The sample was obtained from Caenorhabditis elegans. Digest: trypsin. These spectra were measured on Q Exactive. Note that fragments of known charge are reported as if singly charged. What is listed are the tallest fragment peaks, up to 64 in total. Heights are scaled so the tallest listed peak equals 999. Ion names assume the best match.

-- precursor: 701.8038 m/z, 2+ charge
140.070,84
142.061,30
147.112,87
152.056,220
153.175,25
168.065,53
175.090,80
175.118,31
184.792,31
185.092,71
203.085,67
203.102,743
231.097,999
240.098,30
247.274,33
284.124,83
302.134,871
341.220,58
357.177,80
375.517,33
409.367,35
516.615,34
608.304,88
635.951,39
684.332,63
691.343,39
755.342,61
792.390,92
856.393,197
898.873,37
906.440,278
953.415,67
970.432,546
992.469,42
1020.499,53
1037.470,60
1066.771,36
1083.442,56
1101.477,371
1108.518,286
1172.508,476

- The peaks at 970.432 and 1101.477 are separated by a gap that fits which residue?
  gap=131.045; residue=methionine (M); residue mass=131.040

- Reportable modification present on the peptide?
  Yes, oxidation on M7 and carbamidomethylation on C8.

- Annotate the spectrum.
  - 231.097: b2
- 302.134: b3
- 203.102: a2
- 970.432: y8
- 1172.508: y10
- 1101.477: y9
- 1108.518: y10-CH4SO
- 906.440: y8-CH4SO
- 856.393: y7
- 792.390: y7-CH4SO
- 608.304: y5
- 147.112: y1
- 284.124: b3-H2O
- 175.090: int(AM-CO)
- 953.415: y8-NH3
- 203.085: int(AM)
- 755.342: y6
- 1037.470: y9-CH4SO
- 691.343: y6-CH4SO

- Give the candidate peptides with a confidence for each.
  TEAMNTM[Oxidation]C[Carbamidomethyl]STLK [99%]

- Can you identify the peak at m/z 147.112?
  m/z 147.112 corresponds to y1, i.e. the last residue (K), charge 1+.

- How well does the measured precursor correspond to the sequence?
  -0.6 ppm, based on a calculated m/z of 701.8042.